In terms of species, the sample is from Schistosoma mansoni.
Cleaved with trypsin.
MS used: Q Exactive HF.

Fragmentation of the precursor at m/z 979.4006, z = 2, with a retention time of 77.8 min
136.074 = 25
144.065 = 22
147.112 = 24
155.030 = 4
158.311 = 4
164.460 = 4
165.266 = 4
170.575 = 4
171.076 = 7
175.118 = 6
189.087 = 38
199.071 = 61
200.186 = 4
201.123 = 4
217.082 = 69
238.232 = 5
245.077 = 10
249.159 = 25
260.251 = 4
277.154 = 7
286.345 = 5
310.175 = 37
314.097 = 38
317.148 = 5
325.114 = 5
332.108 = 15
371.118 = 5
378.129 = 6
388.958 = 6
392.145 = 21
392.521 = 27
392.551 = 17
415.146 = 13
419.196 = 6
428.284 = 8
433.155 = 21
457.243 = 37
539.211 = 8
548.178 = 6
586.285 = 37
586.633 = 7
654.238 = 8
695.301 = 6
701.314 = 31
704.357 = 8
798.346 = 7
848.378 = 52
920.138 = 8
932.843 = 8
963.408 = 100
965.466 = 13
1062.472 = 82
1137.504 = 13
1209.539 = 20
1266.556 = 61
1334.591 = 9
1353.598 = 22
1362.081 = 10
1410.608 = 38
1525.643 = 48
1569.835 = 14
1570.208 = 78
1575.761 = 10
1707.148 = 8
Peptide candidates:
* DTDTDGSGFVDFDEFYK | very high, 99%
Formula: C87H116N18O34
Calculated mass: 1956.7901 Da
Share of listed intensity explained: 70%
Bond coverage: 15 of 16
What each peak is:
ion	m/z
y7+	963.408
y8+	1062.472
b2+	217.082
b2-H2O+	199.071
y10+	1266.556
y6+	848.378
y13+	1525.643
a2+	189.087
b3-H2O+	314.097
y12+	1410.608
y4+	586.285
y2+	310.175
y3+	457.243
y5+	701.314
imm. Y	136.074
y1+	147.112
y11+	1353.598
FDE internal	392.145
b4+	433.155
y9+	1209.539
b3+	332.108
b4-H2O+	415.146
DE internal	245.077
FDEF internal	539.211
DFD internal	378.129
b5+	548.178